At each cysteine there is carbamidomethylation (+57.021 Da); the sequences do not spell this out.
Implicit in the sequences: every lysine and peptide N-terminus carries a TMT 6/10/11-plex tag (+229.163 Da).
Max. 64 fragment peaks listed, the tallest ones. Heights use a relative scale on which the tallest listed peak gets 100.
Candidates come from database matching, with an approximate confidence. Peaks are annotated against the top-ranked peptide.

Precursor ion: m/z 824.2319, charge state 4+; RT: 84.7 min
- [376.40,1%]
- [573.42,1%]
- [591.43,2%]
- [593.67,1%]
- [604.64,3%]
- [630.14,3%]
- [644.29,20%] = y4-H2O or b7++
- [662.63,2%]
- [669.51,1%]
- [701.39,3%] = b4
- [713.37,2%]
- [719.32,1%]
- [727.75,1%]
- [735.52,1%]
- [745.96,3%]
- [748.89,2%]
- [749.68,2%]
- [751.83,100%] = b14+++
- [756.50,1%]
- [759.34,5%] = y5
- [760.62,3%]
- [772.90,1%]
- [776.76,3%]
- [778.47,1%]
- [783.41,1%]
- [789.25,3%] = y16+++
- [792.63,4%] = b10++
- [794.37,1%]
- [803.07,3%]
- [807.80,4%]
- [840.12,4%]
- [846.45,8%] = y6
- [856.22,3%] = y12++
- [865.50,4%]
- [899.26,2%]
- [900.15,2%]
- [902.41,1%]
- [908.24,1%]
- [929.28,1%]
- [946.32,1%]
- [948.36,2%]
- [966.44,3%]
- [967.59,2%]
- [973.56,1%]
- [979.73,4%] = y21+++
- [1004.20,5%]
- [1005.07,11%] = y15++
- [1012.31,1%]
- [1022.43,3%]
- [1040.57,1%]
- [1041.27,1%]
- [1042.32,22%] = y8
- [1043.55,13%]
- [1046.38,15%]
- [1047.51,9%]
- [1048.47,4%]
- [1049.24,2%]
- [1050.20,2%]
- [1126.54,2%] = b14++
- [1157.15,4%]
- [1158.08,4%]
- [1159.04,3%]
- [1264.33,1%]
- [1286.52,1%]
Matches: {"QSQQPMKPISPVKDPVSPASQK": 0.99}
Calculated monoisotopic mass: 3292.8989 Da
Precursor error: -0.1 ppm
Intensity explained: 56%
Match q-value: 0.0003
Protein: TP53-binding protein 1 (TP53BP1, Q12888)
Protein positions: 1085-1106
Neutral mass: 3292.898 Da
Order not shown by the fragments: S2-Q4, P5-M6, P8-S10, P11-D14, P15-V16, P18-K22

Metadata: The origin of the sample is Homo sapiens. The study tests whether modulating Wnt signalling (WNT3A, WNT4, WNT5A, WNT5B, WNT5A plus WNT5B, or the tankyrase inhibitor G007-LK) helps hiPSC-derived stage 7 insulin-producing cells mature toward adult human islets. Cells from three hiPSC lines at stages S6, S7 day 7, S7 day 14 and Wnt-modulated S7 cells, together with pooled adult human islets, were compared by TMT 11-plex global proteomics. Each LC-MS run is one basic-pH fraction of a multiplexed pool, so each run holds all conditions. Recorded for this sample: run type: fraction series; material: hiPSC-derived pancreatic endocrine cells and adult pancreatic islets (mixed in TMT pool); extract: basic pH reversed-phase peptide fraction. The digest was prepared with trypsin. The spectra come from Orbitrap Fusion, and fragmentation was by CID. Fragments were measured at unit resolution, so match them within 0.5 m/z.